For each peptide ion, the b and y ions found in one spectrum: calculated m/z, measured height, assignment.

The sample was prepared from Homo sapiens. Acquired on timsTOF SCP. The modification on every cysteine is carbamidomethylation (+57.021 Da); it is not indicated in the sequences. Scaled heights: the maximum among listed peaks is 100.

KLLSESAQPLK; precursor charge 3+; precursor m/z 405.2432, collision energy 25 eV
260.197|41 <y2>,
355.270|74 <b3>,
357.250|100 <y3>,
430.230|5 <y8²⁺>,
442.302|78 <b4>,
485.308|44 <y4>,
534.308|32 <b10²⁺>,
556.345|39 <y5>,
571.345|31 <b5>,
643.377|95 <y6>,
658.377|57 <b6>,
729.414|45 <b7>,
859.452|43 <y8>

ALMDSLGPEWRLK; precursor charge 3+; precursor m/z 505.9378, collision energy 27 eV
416.298|35 <y3>,
443.251|90 <y7²⁺>,
600.822|99 <y10²⁺>,
666.342|67 <y11²⁺>,
722.884|100 <y12²⁺>,
731.420|69 <y5>,
828.473|62 <y6>,
885.494|43 <y7>,
998.578|7 <y8>

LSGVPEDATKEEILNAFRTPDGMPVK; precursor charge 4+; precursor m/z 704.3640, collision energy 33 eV
258.145|96 <b3>,
343.234|47 <y3>,
357.213|66 <b4>,
531.296|66 <y5>,
666.840|79 <y12²⁺>,
844.423|100 <y8>,
1127.558|31 <b11>

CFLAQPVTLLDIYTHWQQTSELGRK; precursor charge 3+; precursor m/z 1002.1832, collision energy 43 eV
308.106|49 <b2>,
421.190|100 <b3>,
492.228|69 <b4>,
620.286|35 <b5>,
685.352|79 <y11²⁺>,
1046.559|55 <y9>,
1095.071|45 <y18²⁺>,
1144.605|47 <y19²⁺>,
1193.132|59 <y20²⁺>,
1257.161|33 <y21²⁺>,
1258.650|42 <b11>

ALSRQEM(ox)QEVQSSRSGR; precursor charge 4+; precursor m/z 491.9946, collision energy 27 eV
232.140|42 <y2>,
278.664|50 <b5²⁺>,
319.172|7 <y3>,
325.172|51 <y6²⁺>,
389.202|100 <y7²⁺>,
428.262|81 <b4>,
438.736|70 <y8²⁺>,
503.257|67 <y9²⁺>,
545.253|51 <b9²⁺>,
556.320|29 <b5>,
567.286|76 <y10²⁺>,
649.338|32 <y6>,
685.363|16 <b6>,
702.333|29 <b12²⁺>,
705.326|55 <y12²⁺>,
777.396|39 <y7>,
832.398|43 <b7>

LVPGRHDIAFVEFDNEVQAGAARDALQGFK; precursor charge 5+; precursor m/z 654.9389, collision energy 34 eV
262.171|5 <b5²⁺>,
332.195|57 <y6²⁺>,
351.203|43 <y3>,
479.261|49 <y4>,
480.275|62 <b9²⁺>,
538.796|56 <y10²⁺>,
553.809|59 <b10²⁺>,
602.825|68 <y12²⁺>,
603.343|50 <b11²⁺>,
666.855|100 <y13²⁺>,
667.864|60 <b12²⁺>,
716.389|65 <y14²⁺>,
778.409|75 <y7>,
780.910|78 <y15²⁺>,
837.932|62 <y16²⁺>,
895.445|23 <y17²⁺>,
920.455|53 <b16²⁺>,
959.542|36 <b9>,
1106.611|61 <b10>,
1133.606|22 <y11>,
1204.643|34 <y12>,
1334.722|13 <b12>